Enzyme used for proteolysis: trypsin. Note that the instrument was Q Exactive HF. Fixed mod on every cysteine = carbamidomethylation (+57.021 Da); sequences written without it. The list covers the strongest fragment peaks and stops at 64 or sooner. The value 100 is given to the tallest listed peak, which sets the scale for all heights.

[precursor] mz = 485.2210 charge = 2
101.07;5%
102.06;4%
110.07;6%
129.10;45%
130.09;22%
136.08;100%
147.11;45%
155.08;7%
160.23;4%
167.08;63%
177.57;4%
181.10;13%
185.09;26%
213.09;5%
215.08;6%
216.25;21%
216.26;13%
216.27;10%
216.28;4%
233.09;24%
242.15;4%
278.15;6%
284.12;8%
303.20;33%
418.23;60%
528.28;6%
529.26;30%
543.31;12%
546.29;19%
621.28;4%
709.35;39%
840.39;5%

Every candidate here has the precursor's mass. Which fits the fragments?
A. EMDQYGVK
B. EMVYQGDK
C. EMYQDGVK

C, sequence EMYQDGVK. For the b and y ions, the match counts are 4 for A, 3 for B and 6 for C.

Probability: 99%
Identified fragments: [(136.08, "immonium Y"), (418.23, "y4"), (129.10, "y1-18"), (147.11, "y1"), (709.35, "y6"), (303.20, "y3"), (529.26, "y5-17"), (233.09, "a2"), (130.09, "y1-17"), (546.29, "y5"), (528.28, "y5-18"), (840.39, "y7"), (101.07, "immonium Q"), (102.06, "a1")]